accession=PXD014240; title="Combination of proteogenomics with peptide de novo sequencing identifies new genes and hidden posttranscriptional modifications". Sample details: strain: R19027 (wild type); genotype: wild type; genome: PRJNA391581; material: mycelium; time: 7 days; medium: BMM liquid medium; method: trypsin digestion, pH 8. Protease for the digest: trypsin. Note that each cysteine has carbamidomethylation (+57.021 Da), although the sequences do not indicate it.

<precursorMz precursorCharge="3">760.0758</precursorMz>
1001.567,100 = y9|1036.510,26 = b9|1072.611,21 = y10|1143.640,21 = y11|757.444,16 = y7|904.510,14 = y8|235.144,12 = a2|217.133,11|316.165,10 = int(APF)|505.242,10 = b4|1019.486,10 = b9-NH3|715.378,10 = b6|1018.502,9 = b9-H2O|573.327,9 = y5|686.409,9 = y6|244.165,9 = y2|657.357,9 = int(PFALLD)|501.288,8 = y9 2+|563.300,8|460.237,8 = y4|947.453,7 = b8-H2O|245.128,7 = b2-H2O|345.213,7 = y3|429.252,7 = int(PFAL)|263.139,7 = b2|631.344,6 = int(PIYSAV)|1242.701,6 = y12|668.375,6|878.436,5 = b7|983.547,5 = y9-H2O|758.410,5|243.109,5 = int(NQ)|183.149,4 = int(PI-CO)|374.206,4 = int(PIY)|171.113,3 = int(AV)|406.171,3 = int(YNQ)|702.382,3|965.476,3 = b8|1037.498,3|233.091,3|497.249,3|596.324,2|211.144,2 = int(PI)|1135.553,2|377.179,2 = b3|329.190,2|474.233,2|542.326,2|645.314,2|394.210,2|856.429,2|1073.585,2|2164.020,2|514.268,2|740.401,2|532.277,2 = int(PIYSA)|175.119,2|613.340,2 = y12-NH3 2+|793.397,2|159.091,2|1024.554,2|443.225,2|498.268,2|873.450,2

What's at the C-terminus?
It is lysine (K).

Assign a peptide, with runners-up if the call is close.
VYNQPIYSAVAAPFALLDTPK - 99%